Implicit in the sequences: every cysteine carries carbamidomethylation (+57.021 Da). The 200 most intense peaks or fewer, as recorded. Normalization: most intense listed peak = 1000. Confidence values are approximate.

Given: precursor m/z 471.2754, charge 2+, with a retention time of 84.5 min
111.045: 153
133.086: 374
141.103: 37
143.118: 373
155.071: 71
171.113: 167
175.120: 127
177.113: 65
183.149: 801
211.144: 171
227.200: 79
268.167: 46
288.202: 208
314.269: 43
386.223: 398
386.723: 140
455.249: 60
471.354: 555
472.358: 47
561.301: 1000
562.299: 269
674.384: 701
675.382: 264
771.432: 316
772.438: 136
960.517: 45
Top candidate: VAPLGSELR (prob. 0.99)
Modifications: none | Elemental formula: C41H72N12O13 | Calculated mass: 940.5342 Da | From protein: Apolipoprotein A-I (APOA1, P02648) | Protein positions: 142-150 | Observed mass: 940.536 Da
Matched peaks:
143.12	a2
171.11	b2
175.12	y1
183.15	PL-CO internal
211.14	PL internal
268.17	b3
288.20	y2
386.22	y7^2
386.72	y7^2 isotope
561.30	y5
562.30	y5 isotope
674.38	y6
675.38	y6 isotope
771.43	y7
772.44	y7 isotope

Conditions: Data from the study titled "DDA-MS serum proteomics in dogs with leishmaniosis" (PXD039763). Origin (species): Canis lupus familiaris. Conditions of this sample: material: serum; extract: SCX elution 100 mM NH4HCO3. Digest: trypsin. The measurements were made on Q Exactive.